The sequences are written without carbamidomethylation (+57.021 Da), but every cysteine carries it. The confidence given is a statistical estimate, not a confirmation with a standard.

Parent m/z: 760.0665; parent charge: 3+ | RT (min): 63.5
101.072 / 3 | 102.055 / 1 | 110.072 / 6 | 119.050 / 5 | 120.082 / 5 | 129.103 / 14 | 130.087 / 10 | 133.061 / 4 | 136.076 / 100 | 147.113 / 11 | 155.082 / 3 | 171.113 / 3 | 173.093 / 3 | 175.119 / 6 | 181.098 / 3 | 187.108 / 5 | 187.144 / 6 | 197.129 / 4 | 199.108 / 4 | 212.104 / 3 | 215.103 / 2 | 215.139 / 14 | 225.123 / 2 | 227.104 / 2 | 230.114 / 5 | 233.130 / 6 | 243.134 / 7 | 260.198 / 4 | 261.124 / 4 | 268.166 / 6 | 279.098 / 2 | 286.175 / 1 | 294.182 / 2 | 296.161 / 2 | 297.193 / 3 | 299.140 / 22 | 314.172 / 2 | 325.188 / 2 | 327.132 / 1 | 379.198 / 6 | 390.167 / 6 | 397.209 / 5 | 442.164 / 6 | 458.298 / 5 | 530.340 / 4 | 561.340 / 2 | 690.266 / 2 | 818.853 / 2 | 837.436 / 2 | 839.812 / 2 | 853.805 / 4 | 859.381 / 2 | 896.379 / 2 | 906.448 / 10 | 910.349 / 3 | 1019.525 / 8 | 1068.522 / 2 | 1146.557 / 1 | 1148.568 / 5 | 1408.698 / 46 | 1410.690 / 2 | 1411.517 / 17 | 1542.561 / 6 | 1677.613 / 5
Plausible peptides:
1. ELATIAGTIPYEITCDINKR [fairly confident]
Modifications: only the fixed ones | Chemical formula: C99H164N26O33S | Explained intensity: 55% | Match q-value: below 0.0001
Identified fragments:
101.072 / 3 = n/a | 102.055 / 1 = a1 | 110.072 / 6 = n/a | 119.050 / 5 = n/a | 120.082 / 5 = n/a | 129.103 / 14 = n/a | 130.087 / 10 = n/a | 133.061 / 4 = n/a | 136.076 / 100 = imm(Y) | 147.113 / 11 = n/a | 155.082 / 3 = int AT-H2O | 171.113 / 3 = n/a | 173.093 / 3 = int AT | 175.119 / 6 = y1 | 181.098 / 3 = n/a | 187.108 / 5 = n/a | 187.144 / 6 = n/a | 197.129 / 4 = n/a | 199.108 / 4 = n/a | 212.104 / 3 = int AGT-H2O | 215.103 / 2 = n/a | 215.139 / 14 = a2 | 225.123 / 2 = b2-H2O | 227.104 / 2 = n/a | 230.114 / 5 = int AGT | 233.130 / 6 = int PY-CO | 243.134 / 7 = b2 | 260.198 / 4 = n/a | 261.124 / 4 = int PY | 268.166 / 6 = n/a | 279.098 / 2 = n/a | 286.175 / 1 = a3 | 294.182 / 2 = n/a | 296.161 / 2 = b3-H2O | 297.193 / 3 = n/a | 299.140 / 22 = n/a | 314.172 / 2 = b3 | 325.188 / 2 = n/a | 327.132 / 1 = n/a | 379.198 / 6 = n/a | 390.167 / 6 = int PYE | 397.209 / 5 = b4-H2O | 442.164 / 6 = n/a | 458.298 / 5 = n/a | 530.340 / 4 = y4 | 561.340 / 2 = n/a | 690.266 / 2 = n/a | 818.853 / 2 = n/a | 837.436 / 2 = n/a | 839.812 / 2 = n/a | 853.805 / 4 = n/a | 859.381 / 2 = n/a | 896.379 / 2 = n/a | 906.448 / 10 = y7 | 910.349 / 3 = n/a | 1019.525 / 8 = y8 | 1068.522 / 2 = n/a | 1146.557 / 1 = n/a | 1148.568 / 5 = y9 | 1408.698 / 46 = y11 | 1410.690 / 2 = n/a | 1411.517 / 17 = n/a | 1542.561 / 6 = n/a | 1677.613 / 5 = n/a

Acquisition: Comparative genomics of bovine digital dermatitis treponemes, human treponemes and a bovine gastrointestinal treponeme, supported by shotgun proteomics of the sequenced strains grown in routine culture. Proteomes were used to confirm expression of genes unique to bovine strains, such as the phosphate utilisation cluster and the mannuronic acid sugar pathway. Sample details: material: cell pellet. Proteolysis was carried out with trypsin. Tandem mass spectra were obtained on Q Exactive.